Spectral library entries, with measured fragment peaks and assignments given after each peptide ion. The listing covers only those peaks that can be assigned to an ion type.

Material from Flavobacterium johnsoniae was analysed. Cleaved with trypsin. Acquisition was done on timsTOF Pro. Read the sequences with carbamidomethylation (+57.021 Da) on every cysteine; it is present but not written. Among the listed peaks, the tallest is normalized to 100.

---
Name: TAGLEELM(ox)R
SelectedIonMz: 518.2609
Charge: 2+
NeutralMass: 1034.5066
mz: [372.177, 394.701, 500.285, 509.754, 564.283, 629.323, 675.309, 693.323, 742.410, 799.430, 806.415, 863.429]
I: [12, 15, 7, 10, 36, 29, 13, 51, 12, 39, 22, 100]
ann: ["internal LEE", "y6-H2O²⁺", "y4-CH4SO", "precursor-NH3²⁺", "y4", "y5-CH4SO", "y5-H2O", "y5", "y6-CH4SO", "y7-CH4SO", "y6", "y7"]
Reliability: confident, 99%